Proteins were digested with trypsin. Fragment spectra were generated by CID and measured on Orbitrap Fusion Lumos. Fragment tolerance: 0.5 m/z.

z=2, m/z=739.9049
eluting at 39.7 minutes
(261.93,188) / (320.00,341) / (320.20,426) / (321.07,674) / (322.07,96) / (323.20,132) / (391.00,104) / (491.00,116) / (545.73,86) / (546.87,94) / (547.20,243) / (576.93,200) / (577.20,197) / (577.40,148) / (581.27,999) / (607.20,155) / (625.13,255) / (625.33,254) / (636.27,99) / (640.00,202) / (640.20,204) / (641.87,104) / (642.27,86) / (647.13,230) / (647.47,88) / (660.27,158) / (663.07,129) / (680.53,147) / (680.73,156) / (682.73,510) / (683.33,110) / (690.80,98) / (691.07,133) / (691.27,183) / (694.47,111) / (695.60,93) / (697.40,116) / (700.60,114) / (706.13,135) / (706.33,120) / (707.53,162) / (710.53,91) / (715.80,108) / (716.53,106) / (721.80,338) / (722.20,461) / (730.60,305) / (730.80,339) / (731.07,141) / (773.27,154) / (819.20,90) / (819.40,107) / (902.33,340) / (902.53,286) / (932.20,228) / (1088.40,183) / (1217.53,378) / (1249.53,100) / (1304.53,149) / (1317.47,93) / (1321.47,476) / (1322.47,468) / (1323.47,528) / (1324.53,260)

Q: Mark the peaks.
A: 261.93 -> y2 +SR; 391.00 -> y3 +E; 576.93 -> y5 +GE; 706.13 -> y6 +E; 819.40 -> y7 +L; 932.20 -> y8 +L; 547.20 -> b1 +[TMTpro]-K[Glutaryl]; 660.27 -> b2 +L; 773.27 -> b3 +L; 902.33 -> b4 +E; 1088.40 -> b6 +GE; 1217.53 -> b7 +E; 1304.53 -> b8 +S; 642.27 -> b2-H2O; 730.80 -> prec-H2O^2+

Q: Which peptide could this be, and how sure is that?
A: [TMTpro]-K[Glutaryl]LLEGEESR (90%)

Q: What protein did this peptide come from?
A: Keratin, type II cytoskeletal 7 (KRT7, P08729), residues 394 to 402 (shared; other genes: 4).

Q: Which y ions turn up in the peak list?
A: y2, y3, y5, y6, y7 and y8.

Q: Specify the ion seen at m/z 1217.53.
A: The peak at m/z 1217.53 is the ion b7, which here means the first 7 residues (KLLEGEE), charge 1+.

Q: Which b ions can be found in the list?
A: b1, b2, b3, b4, b6, b7 and b8.